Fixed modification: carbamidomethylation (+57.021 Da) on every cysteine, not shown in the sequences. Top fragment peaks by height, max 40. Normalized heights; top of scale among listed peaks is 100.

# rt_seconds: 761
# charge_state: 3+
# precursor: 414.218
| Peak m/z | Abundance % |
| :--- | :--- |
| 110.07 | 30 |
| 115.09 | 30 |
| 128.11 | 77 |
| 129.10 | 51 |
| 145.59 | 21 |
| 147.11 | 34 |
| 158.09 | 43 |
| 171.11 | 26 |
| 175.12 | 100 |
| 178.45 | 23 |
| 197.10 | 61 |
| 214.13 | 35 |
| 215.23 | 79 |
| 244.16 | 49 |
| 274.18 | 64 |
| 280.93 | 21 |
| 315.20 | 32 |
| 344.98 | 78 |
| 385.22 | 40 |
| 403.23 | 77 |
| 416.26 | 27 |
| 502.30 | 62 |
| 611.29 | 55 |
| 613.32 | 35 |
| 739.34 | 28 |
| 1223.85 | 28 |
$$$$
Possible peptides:
* GRPQGDQVEVR | 0.99
Chemical formula: C50H85N19O18; Bonds covered: 6 of 10; Source protein: Phenolphthiocerol/phthiocerol polyketide synthase subunit C (ppsC, P96202); Residues: 1480-1490; Species: Mycobacterium tuberculosis
Explained peaks:
* 158.09 = y1-NH3
* 175.12 = y1
* 197.10 = b2-NH3
* 214.13 = b2
* 274.18 = y2
* 385.22 = y3-H2O
* 403.23 = y3
* 502.30 = y4
* 611.29 = b6
* 613.32 = y5-NH3
* 739.34 = b7

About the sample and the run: The sample under study is from Mycobacterium tuberculosis. Experimental condition: material: cells; medium: Middlebrook 7H9 with OADC; extract: whole-cell lysate, in-gel trypsin digest. The protease used was trypsin. Acquisition instrument: Q Exactive.